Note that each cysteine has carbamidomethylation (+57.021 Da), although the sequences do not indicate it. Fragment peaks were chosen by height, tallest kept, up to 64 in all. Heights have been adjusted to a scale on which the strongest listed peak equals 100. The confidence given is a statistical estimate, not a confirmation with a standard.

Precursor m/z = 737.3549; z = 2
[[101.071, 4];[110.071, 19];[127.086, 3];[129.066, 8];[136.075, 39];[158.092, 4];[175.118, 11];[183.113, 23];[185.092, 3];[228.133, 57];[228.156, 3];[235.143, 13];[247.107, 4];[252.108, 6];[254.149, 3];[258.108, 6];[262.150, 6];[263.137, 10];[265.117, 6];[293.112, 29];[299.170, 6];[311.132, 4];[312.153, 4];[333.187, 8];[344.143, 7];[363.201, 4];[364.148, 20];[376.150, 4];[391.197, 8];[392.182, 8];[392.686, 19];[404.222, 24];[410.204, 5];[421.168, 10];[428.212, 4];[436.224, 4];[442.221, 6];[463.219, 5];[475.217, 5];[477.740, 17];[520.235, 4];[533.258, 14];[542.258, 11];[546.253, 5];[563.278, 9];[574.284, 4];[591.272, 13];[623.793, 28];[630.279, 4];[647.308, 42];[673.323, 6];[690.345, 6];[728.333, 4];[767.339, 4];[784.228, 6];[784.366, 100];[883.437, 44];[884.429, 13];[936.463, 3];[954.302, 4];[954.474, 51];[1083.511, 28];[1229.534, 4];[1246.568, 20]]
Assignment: GAVYEAVHNEAASR [near certain]
Mods: none
Molecular formula: C62H96N20O22
Backbone bonds with an ion: 12 of 13
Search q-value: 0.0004
Measured neutral mass: 1472.695 Da
What each peak is:
101.071 a2
110.071 imm(H)
129.066 b2
136.075 imm(Y)
158.092 y1-NH3
175.118 y1
228.133 b3
235.143 internal VY-CO
252.108 internal HN
262.150 y2
263.137 internal VY
265.117 internal YE-CO
293.112 internal YE
333.187 y3
363.201 a4
364.148 internal YEA
391.197 b4
392.182 internal VYE
392.686 y7^2
404.222 y4
442.221 y8^2
463.219 internal AVYE
477.740 y9^2
520.235 b5
533.258 y5
542.258 y10^2
563.278 a6
591.272 b6
623.793 y11^2
630.279 y6-NH3
647.308 y6
673.323 y12^2
690.345 b7
767.339 y7-NH3
784.366 y7
883.437 y8
936.463 y9-H2O
954.474 y9
1083.511 y10
1229.534 y11-NH3
1246.568 y11

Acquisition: The proteins were cleaved with trypsin. Note that the data were acquired on Q Exactive with HCD fragmentation.